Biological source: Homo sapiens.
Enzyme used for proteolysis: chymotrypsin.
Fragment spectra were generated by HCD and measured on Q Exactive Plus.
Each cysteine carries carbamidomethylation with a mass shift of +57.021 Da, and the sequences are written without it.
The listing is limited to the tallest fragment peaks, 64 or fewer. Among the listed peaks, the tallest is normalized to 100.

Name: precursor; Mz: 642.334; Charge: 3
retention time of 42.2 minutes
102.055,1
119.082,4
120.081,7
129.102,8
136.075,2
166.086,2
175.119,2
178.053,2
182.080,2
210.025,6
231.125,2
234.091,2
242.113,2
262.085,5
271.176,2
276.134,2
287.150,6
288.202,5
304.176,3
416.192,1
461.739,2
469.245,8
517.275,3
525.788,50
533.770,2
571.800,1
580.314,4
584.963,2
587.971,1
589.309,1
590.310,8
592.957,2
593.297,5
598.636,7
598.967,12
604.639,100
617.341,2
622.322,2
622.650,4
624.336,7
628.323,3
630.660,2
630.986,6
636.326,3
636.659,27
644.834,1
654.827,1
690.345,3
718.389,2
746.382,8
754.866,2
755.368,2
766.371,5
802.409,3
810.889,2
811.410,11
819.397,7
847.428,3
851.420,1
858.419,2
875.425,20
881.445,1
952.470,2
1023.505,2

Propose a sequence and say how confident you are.
FRELAEEKREGYERL
Confidence: secure
Alternative assignments: nothing close

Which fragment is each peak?
525.788 is y8^2 | 636.659 is precursor-NH3^3 | 875.425 is b7 | 811.410 is y13^2 | 590.310 is y9^2 | 746.382 is b6 | 120.081 is immonium F | 819.397 is b13^2 | 287.150 is b2-NH3 | 288.202 is y2 | 766.371 is y6 | 636.326 is precursor-H2O^3 | 690.345 is y11^2 | 847.428 is a7 | 802.409 is y13-H2O^2 | 517.275 is y8-NH3^2 | 304.176 is b2 | 617.341 is b5 | 271.176 is y2-NH3 | 718.389 is a6 | 461.739 is y7^2 | 810.889 is b13-NH3^2 | 136.075 is immonium Y | 416.192 is b3-NH3 | 644.834 is b10^2 | 102.055 is immonium E | 571.800 is b9-NH3^2 | 654.827 is y10^2

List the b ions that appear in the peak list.
b2, b5, b6, b7, b10 and b13.

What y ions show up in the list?
y2, y6, y7, y8, y9, y10, y11 and y13.

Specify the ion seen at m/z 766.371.
You are looking at y6 at m/z 766.371, which corresponds to the last 6 residues (EGYERL), charge 1+.